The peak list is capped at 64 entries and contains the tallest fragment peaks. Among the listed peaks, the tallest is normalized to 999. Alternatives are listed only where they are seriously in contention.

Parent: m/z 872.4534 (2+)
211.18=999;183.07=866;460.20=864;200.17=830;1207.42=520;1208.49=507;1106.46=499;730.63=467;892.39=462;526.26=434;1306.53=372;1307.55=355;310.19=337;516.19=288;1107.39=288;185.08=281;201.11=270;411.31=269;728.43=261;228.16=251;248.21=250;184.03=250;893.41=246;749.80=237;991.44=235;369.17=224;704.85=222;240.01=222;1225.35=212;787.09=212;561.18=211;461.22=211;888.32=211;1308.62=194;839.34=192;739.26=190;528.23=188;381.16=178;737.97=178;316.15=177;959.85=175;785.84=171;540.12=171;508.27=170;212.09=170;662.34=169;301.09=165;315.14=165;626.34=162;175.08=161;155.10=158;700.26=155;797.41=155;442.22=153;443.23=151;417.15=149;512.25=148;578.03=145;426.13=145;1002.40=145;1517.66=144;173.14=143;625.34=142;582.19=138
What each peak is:
mz,ion
248.21,y2 +TK
460.20,y4 +PD
561.18,y5 +T
662.34,y6 +T
892.39,y8 +TE
991.44,y9 +V
1106.46,y10 +D
1207.42,y11 +T
1306.53,y12 +V
228.16,b2 +NI
442.22,y4-H2O
200.17,a2
461.22,y4 iso1
893.41,y8 iso1
1107.39,y10 iso1
1307.55,y12 iso1
Putative peptide: NIPIVTDVTETTPDTK
How sure: very high
Alternative assignments: n/a
Precursor neutral mass: 1742.892 Da

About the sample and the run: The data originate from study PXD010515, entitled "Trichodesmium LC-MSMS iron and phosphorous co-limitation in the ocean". The specimen is from Trichodesmium erythraeum IMS101. Conditions of this sample: strain: IMS101. The digest was prepared with trypsin. Note that the instrument was Orbitrap Fusion. Fragments were measured at unit resolution, so match them within 0.5 m/z.